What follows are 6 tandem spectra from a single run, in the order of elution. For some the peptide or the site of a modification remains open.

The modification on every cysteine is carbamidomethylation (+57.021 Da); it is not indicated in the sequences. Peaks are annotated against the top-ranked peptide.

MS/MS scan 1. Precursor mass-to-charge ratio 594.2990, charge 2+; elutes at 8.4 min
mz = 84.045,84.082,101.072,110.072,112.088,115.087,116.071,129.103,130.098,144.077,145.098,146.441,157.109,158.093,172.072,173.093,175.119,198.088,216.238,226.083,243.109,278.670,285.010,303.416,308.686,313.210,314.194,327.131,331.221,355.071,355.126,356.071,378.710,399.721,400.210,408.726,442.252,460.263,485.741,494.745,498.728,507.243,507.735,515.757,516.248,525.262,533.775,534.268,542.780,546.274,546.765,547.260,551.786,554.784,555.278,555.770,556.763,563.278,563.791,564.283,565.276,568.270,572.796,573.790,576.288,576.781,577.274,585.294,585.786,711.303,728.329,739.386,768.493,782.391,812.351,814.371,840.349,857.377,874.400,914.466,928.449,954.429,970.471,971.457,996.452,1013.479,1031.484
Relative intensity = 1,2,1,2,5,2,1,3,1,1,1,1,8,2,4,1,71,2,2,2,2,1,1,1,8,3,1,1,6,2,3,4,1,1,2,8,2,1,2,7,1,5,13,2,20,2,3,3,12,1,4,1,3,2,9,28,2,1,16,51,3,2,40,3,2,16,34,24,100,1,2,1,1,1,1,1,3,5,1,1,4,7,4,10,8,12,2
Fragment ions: 175.119 -> y1 | 331.221 -> y2 | 460.263 -> y3 | 308.686 -> y4^2 | 408.726 -> y6^2 | 172.072 -> b1 | 243.109 -> b2 | 728.329 -> b6 | 857.377 -> b7 | 1013.479 -> b8 | 507.243 -> b8^2 | 157.109 -> y1-H2O | 158.093 -> y1-NH3 | 313.210 -> y2-H2O | 314.194 -> y2-NH3 | 442.252 -> y3-H2O | 399.721 -> y6-H2O^2 | 400.210 -> y6-NH3^2 | 226.083 -> b2-NH3 | 355.126 -> b3-NH3 | 711.303 -> b6-NH3 | 840.349 -> b7-NH3 | 996.452 -> b8-NH3 | 498.728 -> b8-NH3^2 | 144.077 -> a1 | 585.294 -> precursor-H2O^2 | 585.786 -> precursor-NH3^2 | 84.045 -> imm E-H2O | 101.072 -> imm Q | 112.088 -> imm R-NH3
Peptide: [+43.0058]-QAEAERERR
Certainty: 85%
Molecular formula: C45H78N20O18; Bonds covered: 7 of 8; Species: Candidatus Nitrospira

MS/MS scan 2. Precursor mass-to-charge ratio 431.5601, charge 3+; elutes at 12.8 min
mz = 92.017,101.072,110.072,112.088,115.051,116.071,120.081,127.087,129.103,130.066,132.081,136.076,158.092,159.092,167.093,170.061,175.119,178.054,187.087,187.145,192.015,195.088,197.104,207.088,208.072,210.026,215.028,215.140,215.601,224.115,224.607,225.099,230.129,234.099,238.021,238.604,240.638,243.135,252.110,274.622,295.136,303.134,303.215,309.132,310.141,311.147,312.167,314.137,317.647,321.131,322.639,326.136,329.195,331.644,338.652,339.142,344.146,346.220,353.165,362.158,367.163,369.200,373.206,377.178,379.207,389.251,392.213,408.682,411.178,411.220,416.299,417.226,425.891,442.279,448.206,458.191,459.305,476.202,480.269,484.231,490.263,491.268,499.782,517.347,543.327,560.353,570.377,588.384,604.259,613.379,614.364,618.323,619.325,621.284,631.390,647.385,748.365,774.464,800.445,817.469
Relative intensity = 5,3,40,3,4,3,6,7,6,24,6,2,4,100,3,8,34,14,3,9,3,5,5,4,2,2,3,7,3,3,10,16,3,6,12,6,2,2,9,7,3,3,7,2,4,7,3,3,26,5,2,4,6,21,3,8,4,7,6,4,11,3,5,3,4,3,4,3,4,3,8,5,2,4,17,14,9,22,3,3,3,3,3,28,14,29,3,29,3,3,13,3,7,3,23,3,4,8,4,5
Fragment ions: 175.119 -> y1 | 346.220 -> y2 | 459.305 -> y3 | 560.353 -> y4 | 631.390 -> y5 | 817.469 -> y6 | 618.323 -> y10^2 | 115.051 -> b2 | 252.110 -> b3 | 339.142 -> b4 | 476.202 -> b5 | 238.604 -> b5^2 | 331.644 -> b6^2 | 367.163 -> b7^2 | 158.092 -> y1-NH3 | 329.195 -> y2-NH3 | 442.279 -> y3-NH3 | 543.327 -> y4-NH3 | 613.379 -> y5-H2O | 614.364 -> y5-NH3 | 800.445 -> y6-NH3 | 234.099 -> b3-H2O | 321.131 -> b4-H2O | 458.191 -> b5-H2O | 322.639 -> b6-H2O^2 | 408.682 -> b8-H2O^2 | 224.115 -> a3 | 311.147 -> a4 | 448.206 -> a5 | 167.093 -> GH-CO internal | 187.145 -> TI-CO internal | 195.088 -> GH internal | 197.104 -> HS-CO internal | 207.088 -> HS-H2O internal | 215.140 -> TI internal | 225.099 -> HS internal | 344.146 -> HSH-H2O internal | 362.158 -> HSH internal | 411.178 -> SHW internal | 110.072 -> imm H | 112.088 -> imm R-NH3 | 159.092 -> imm W
Peptide: GGHSHWATIK[+43.0058]R
Certainty: 90%
Molecular formula: C56H85N21O15; Bonds covered: 10 of 10; Species: Candidatus Nitrospira

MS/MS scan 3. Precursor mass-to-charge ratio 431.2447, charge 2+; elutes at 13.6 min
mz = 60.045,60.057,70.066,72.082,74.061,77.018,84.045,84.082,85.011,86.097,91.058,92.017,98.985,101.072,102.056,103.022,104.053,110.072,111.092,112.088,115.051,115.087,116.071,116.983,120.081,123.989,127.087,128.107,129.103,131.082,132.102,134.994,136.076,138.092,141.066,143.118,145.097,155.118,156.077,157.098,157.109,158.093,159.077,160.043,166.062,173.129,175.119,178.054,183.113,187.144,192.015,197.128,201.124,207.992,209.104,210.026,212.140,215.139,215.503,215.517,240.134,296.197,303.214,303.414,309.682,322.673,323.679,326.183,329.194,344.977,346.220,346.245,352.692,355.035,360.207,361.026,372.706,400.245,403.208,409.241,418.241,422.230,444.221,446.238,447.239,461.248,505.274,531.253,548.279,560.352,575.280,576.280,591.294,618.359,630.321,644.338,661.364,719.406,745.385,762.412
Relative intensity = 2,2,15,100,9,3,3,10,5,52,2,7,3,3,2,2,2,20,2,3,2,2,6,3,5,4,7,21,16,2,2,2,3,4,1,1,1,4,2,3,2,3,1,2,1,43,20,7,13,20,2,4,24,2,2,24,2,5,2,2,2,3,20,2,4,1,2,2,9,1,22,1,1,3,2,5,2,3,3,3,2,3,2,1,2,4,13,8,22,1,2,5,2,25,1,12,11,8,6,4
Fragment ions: 175.119 -> y1 | 346.220 -> y2 | 461.248 -> y3 | 548.279 -> y4 | 661.364 -> y5 | 762.412 -> y6 | 201.124 -> b2 | 157.109 -> y1-H2O | 158.093 -> y1-NH3 | 329.194 -> y2-NH3 | 444.221 -> y3-NH3 | 531.253 -> y4-NH3 | 644.338 -> y5-NH3 | 322.673 -> y5-NH3^2 | 745.385 -> y6-NH3 | 372.706 -> y6-H2O^2 | 183.113 -> b2-H2O | 296.197 -> b3-H2O | 173.129 -> a2 | 187.144 -> TL-CO internal | 197.128 -> TL-H2O internal | 215.139 -> TL internal | 60.045 -> imm S | 72.082 -> imm V | 74.061 -> imm T | 86.097 -> imm L/I | 112.088 -> imm R-NH3
Peptide: VTLSDK[+43.0058]R
Certainty: 90%
Molecular formula: C35H64N12O13; Bonds covered: 6 of 6; Species: Candidatus Nitrospira

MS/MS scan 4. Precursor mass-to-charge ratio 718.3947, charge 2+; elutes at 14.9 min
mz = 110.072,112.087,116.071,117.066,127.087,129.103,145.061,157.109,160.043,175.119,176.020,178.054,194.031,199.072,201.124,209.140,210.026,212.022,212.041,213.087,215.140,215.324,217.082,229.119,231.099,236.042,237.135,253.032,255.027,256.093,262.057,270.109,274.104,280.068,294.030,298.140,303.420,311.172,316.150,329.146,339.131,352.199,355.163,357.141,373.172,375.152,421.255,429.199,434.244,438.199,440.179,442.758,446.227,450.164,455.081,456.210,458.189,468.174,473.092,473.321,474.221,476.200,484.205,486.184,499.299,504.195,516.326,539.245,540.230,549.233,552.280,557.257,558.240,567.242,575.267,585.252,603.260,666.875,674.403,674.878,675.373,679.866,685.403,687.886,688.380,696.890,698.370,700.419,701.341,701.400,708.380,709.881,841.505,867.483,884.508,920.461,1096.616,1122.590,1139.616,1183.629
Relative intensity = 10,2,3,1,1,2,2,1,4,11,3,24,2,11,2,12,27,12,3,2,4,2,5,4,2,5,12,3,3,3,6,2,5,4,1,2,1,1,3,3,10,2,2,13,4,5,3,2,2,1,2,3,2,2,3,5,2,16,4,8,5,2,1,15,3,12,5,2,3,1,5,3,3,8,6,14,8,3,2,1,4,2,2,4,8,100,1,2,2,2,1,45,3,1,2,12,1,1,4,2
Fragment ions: 175.119 -> y1 | 516.326 -> y4 | 884.508 -> y7 | 442.758 -> y7^2 | 237.135 -> b2 | 552.280 -> b5 | 708.380 -> b6 | 920.461 -> b8 | 157.109 -> y1-H2O | 499.299 -> y4-NH3 | 867.483 -> y7-NH3 | 434.244 -> y7-NH3^2 | 209.140 -> a2 | 709.881 -> precursor-NH3^2 | 298.140 -> TVD-H2O internal | 316.150 -> TVD internal | 110.072 -> imm H | 112.087 -> imm R-NH3
Peptide: HVTVDRPDK[+43.0058]LGR
Certainty: 35%

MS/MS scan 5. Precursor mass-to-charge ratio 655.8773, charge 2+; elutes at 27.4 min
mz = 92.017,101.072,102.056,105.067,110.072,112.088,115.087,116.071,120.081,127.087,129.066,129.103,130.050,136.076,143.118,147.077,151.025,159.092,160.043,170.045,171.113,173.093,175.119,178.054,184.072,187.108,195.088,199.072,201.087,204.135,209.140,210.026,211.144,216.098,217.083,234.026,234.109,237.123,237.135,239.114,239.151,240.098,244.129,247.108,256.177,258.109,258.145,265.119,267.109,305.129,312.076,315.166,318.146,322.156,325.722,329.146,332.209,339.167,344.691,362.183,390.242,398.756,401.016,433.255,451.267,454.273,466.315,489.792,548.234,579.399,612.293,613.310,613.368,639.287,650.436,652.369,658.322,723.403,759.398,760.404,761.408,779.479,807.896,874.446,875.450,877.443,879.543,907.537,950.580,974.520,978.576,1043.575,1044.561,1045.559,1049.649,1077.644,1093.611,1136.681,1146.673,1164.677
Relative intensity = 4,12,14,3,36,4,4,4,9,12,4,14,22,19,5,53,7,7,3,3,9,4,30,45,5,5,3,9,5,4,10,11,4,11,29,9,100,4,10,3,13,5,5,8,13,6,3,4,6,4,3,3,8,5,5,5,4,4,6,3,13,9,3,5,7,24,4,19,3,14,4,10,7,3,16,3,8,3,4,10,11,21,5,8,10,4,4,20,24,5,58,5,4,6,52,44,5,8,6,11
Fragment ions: 147.077 -> y1 | 234.109 -> y2 | 256.177 -> b2 | 466.315 -> b4 | 579.399 -> b5 | 650.436 -> b6 | 325.722 -> b6^2 | 779.479 -> b7 | 390.242 -> b7^2 | 907.537 -> b8 | 454.273 -> b8^2 | 978.576 -> b9 | 489.792 -> b9^2 | 1077.644 -> b10 | 1164.677 -> b11 | 129.066 -> y1-H2O | 130.050 -> y1-NH3 | 216.098 -> y2-H2O | 217.083 -> y2-NH3 | 315.166 -> y3-H2O | 239.151 -> b2-NH3 | 1146.673 -> b11-H2O | 879.543 -> a8 | 950.580 -> a9 | 1049.649 -> a10 | 1136.681 -> a11 | 143.118 -> AV-CO internal | 171.113 -> AV internal | 173.093 -> AE-CO internal | 187.108 -> VS internal | 201.087 -> AE internal | 211.144 -> PL internal | 240.098 -> EQ-H2O internal | 258.109 -> EQ internal | 258.145 -> AVS internal | 329.146 -> AEQ internal | 652.369 -> PLLAEQ internal | 101.072 -> imm Q | 102.056 -> imm E | 112.088 -> imm R-NH3
Peptide: VRPLLAEQAVSQ
Certainty: 99%
Molecular formula: C57H99N17O18; Bonds covered: 9 of 11; Species: Candidatus Nitrospira

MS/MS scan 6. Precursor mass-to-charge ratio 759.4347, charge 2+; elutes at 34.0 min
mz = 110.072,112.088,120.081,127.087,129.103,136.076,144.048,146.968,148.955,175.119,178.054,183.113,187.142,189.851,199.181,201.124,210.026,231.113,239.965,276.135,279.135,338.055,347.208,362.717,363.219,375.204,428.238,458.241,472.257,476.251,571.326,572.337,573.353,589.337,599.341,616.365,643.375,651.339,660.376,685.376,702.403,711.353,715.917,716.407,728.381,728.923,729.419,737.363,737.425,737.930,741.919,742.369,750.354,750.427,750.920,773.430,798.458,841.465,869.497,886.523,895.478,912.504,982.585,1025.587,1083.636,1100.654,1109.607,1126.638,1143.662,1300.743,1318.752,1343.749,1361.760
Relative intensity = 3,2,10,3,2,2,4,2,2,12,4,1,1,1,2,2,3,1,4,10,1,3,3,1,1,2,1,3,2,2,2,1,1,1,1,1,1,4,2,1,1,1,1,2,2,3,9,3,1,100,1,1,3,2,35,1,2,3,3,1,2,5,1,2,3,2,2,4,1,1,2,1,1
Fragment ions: 175.119 -> y1 | 616.365 -> y4 | 1143.662 -> y9 | 572.337 -> y9^2 | 276.135 -> b3 | 375.204 -> b4 | 476.251 -> b5 | 589.337 -> b6 | 660.376 -> b7 | 1343.749 -> b12 | 428.238 -> y3-NH3 | 599.341 -> y4-NH3 | 728.381 -> y5-NH3 | 841.465 -> y6-NH3 | 912.504 -> y7-NH3 | 1025.587 -> y8-NH3 | 1126.638 -> y9-NH3 | 458.241 -> b5-H2O | 571.326 -> b6-H2O | 347.208 -> a4 | 750.427 -> precursor-H2O^2 | 750.920 -> precursor-NH3^2 | 112.088 -> imm R-NH3 | 120.081 -> imm F
Peptide: AGFVTLALEK[+43.0058]NRR
Certainty: 90%
Molecular formula: C66H112N22O19; Bonds covered: 7 of 12; Species: Candidatus Nitrospira

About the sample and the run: The sample was sourced from Candidatus Nitrospira inopinata. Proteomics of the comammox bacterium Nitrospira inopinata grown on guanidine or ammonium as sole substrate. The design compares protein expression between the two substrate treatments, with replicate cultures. Cleavage enzyme: trypsin. Mass spectrometer Q Exactive HF, fragmentation HCD.